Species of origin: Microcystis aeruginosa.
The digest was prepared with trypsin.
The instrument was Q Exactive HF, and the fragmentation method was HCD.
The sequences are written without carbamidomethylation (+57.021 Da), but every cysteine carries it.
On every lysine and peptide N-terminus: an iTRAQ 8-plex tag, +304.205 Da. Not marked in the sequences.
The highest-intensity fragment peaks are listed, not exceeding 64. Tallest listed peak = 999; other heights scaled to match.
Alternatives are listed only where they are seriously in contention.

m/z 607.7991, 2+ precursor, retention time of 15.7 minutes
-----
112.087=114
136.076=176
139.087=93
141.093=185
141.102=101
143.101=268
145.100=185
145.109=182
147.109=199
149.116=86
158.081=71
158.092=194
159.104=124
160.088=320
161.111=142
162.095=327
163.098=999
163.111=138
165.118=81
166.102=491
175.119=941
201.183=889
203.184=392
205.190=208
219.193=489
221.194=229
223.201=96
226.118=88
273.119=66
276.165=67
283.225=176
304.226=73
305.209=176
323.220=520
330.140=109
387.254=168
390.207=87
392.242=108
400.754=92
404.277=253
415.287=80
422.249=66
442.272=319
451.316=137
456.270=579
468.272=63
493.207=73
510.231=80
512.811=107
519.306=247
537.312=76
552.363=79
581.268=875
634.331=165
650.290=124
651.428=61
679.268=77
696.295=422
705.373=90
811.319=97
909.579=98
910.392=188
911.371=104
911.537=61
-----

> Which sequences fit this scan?
1) VDN(+0.98)AYGDR	99%

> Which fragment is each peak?
175.119 y1
581.268 y5
696.295 y6
404.277 b1
519.306 b2
158.092 y1-NH3
136.076 imm Y
634.331 b3
112.087 imm R-NH3
330.140 y3-NH3
811.319 y7
705.373 b4
510.231 y4
679.268 y6-NH3
493.207 y4-NH3
273.119 y2-NH3

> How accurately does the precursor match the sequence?
The deviation from the calculated m/z of 607.8014 is -3.7 ppm.

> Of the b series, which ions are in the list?
b1, b2, b3 and b4.

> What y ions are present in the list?
y1, y4, y5, y6 and y7.